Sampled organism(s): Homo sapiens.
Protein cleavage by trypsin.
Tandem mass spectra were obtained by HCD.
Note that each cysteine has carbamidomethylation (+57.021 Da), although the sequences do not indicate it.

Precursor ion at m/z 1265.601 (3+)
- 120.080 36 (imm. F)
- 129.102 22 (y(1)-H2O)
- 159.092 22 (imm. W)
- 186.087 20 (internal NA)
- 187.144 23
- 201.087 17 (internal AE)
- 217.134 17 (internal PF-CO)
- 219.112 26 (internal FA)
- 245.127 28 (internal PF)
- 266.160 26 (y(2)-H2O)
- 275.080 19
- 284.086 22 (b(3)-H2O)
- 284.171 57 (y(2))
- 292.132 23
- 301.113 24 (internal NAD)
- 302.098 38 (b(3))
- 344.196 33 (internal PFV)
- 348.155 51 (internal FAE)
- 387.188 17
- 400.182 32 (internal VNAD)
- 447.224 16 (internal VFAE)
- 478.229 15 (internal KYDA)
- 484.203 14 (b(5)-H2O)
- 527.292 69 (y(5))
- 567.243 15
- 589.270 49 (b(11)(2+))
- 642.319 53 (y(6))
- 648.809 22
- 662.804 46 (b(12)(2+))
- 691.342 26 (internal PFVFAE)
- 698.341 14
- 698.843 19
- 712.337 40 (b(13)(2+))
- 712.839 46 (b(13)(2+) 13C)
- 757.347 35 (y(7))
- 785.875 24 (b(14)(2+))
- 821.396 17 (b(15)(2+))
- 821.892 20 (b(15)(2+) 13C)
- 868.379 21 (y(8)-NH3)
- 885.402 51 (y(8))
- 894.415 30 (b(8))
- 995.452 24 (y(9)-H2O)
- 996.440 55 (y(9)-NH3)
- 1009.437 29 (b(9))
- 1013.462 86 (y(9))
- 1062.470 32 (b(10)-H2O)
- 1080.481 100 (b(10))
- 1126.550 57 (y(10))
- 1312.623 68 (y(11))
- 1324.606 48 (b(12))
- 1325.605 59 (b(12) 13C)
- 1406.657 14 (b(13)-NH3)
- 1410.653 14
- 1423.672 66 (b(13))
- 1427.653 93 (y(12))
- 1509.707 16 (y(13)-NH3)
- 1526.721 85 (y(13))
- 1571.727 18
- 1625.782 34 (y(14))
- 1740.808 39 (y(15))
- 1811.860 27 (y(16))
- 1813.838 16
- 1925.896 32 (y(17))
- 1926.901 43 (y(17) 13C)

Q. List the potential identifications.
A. {"EGDLSTKYDAPFVFAEVNADVVDWIQQDDGSVHK": "99%"}

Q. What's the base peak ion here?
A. The ion observed at m/z 1080.481 is b(10). It represents the first 10 residues (EGDLSTKYDA), charge 1+.